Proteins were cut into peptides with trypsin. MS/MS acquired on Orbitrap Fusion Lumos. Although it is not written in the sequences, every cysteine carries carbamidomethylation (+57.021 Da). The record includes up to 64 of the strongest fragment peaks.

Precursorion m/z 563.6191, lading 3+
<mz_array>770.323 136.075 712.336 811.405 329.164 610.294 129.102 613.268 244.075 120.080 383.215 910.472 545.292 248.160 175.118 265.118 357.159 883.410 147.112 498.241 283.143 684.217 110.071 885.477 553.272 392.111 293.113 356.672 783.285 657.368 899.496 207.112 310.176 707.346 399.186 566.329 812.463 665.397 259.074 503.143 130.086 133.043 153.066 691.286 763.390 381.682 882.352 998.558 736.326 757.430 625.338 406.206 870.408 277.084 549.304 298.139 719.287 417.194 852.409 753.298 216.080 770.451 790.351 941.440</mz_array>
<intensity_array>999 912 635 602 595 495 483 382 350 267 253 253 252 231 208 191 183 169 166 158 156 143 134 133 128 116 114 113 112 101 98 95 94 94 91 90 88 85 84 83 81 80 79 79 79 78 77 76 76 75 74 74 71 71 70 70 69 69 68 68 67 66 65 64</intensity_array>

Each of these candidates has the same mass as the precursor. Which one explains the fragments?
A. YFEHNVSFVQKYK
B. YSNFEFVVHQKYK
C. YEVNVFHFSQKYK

A fits best.

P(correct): 0.99
What each peak is: immonium H at 110.071; immonium F at 120.080; y1-H2O at 129.102; y1-NH3 at 130.086; immonium Y at 136.075; y1 at 147.112; a2 at 283.143; y2 at 310.176; y4-NH3 at 549.304; y4 at 566.329; y10++ at 625.338; y5 at 665.397; b5 at 691.286; y12++ at 763.390; b6 at 790.351; y6 at 812.463; y7 at 899.496; y8 at 998.558